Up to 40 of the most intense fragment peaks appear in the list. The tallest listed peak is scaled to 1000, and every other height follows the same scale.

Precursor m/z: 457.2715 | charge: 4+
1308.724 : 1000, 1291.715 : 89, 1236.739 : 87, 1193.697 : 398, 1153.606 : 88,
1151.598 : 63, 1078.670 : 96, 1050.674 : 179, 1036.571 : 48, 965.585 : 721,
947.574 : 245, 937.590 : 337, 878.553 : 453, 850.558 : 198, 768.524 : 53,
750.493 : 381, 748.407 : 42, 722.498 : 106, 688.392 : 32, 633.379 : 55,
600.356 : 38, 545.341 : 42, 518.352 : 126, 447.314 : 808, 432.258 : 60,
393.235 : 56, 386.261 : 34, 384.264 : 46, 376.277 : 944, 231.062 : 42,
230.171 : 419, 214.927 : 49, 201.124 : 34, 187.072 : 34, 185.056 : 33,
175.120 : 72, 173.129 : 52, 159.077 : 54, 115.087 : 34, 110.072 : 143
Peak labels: [(159.077, "internal DA-CO"), (173.129, "internal SL-CO"), (187.072, "internal DA"), (201.124, "internal SL"), (230.171, "intact tag"), (231.062, "internal DD"), (376.277, "y1+"), (393.235, "b1+"), (447.314, "y2+"), (518.352, "y3+"), (633.379, "y4+"), (722.498, "a2+"), (748.407, "y5+"), (750.493, "b2+"), (850.558, "a3+"), (878.553, "b3+"), (937.590, "a4+"), (947.574, "b4-H2O+"), (965.585, "b4+"), (1050.674, "a5+"), (1078.670, "b5+"), (1193.697, "b6+"), (1308.724, "b7+")]
Peptide call: (tmt)-YK(tmt)QSLDDAAK(tmt), 99%
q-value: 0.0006
Species: Homo sapiens
Measured neutral mass: 1825.057 Da

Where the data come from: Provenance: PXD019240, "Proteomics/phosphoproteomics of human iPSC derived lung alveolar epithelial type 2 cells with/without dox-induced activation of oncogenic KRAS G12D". organism=Homo sapiens. Conditions of this sample: strain: iPSC line with NKX2-1 GFP and SFTPC tdTomato reporters; material: iPSC-derived alveolar epithelial type 2 cells; genotype: doxycycline-inducible KRAS G12D in AAVS1; extract: whole proteome; tmt mix: doxycycline vs vehicle. Digestion protease: trypsin. MS used: Q Exactive HF-X. These are deconvoluted peaks, so an ion of higher charge, the precursor included, can appear at its 1+ m/z.